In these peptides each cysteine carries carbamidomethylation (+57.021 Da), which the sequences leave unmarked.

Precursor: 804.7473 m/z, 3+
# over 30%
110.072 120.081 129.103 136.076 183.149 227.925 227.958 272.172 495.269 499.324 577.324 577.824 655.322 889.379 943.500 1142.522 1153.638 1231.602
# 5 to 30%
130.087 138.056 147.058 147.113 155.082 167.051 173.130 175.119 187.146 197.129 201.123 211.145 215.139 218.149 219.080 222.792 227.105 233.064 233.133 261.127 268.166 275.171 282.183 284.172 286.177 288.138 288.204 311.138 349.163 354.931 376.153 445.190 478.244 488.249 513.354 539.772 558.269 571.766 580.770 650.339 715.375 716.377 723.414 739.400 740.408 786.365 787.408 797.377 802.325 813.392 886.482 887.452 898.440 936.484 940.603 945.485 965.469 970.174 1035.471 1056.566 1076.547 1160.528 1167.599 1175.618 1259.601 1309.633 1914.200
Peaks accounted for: 147.11 is y1 +K | 218.15 is y2 +A | 499.32 is y5 +PAL | 723.41 is y7 +SH | 886.48 is y8 +Y | 943.50 is y9 +G | 1153.64 is y11 +PI | 577.32 is y11^2+ | 1076.55 is y20^2+ | 261.13 is b2 +M[+15.9949]L | 889.38 is b7 | 1160.53 is b10 +IAS | 1259.60 is b11 +V | 129.10 is y1-18 | 130.09 is y1-17 | 201.12 is y2-17 | 197.13 is b2-64 | 1142.52 is b10-18 | 233.13 is a2 | 1231.60 is a11 | 268.17 is internal PIG | 282.18 is internal PAL | 655.32 is internal PIGYSH | 110.07 is H immonium | 136.08 is Y immonium | 577.82 is y11^2+ isotope
Match: M[+15.9949]LDLYSQIASVPIGYSHPALAK + a sodium ion in place of a proton (+21.982 Da) (site open)
Reliability: highly likely
Precursor neutral mass: 2411.220 Da

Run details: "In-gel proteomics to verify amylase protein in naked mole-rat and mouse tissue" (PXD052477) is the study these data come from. Organisms in this study: Mus musculus and Heterocephalus glaber. Enzymatic digestion was performed using trypsin. How were the spectra acquired? On Orbitrap Exploris 480, using HCD.